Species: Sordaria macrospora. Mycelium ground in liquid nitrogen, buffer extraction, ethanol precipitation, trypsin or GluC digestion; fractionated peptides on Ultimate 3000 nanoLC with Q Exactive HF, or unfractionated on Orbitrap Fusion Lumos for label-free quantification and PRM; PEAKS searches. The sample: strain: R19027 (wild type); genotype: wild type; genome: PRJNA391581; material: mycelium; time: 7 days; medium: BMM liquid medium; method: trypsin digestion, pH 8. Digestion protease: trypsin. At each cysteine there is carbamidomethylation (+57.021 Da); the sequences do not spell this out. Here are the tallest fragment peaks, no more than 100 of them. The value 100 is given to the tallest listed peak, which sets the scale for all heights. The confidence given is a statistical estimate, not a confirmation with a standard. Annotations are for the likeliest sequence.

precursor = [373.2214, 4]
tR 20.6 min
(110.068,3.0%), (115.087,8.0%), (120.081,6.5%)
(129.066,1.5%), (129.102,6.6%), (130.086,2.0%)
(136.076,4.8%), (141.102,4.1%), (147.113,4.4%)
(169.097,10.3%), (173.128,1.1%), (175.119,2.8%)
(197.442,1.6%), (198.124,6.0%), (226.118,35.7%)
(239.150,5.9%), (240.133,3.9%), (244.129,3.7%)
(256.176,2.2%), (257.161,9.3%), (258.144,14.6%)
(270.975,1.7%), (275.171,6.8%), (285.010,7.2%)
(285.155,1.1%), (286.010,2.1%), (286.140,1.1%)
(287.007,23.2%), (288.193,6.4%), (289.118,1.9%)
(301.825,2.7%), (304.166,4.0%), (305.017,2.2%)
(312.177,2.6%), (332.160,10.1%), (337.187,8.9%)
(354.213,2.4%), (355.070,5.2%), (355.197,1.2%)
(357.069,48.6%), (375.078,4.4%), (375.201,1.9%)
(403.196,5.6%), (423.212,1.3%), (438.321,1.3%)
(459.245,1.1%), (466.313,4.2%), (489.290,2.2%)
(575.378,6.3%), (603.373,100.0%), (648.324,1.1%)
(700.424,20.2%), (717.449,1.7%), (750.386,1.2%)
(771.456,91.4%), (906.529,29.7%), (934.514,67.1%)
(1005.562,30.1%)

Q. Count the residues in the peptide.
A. It contains 13 residues.

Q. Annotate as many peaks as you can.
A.
y1-H2O	129.102
y1-NH3	130.086
imm Y	136.076
PA-CO internal	141.102
y1	147.113
PA internal	169.097
PQ-CO internal	198.124
PQ internal	226.118
b2-NH3	239.150
b2	256.176
y2-H2O	257.161
y2-NH3	258.144
y2	275.171
b8+++	312.177
PAY internal	332.160
y3-H2O	354.213
y3-NH3	355.197
PAYA internal	403.196
a4	438.321
b4	466.313
a5	575.378
b5	603.373
b6	700.424
b7	771.456
b9	1005.562

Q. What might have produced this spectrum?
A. VRPIHPAYAIPQK, near certain, 99%

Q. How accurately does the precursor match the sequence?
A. The theoretical m/z is 373.2214, which gives an error of 0.0 ppm.

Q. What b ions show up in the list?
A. b2, b4, b5, b6, b7, b8 and b9.

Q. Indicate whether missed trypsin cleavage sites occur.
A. No, none.

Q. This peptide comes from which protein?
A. Protein farnesyltransferase subunit beta (SMACR_07927, A0A8S8ZSZ3), residues 536 to 548.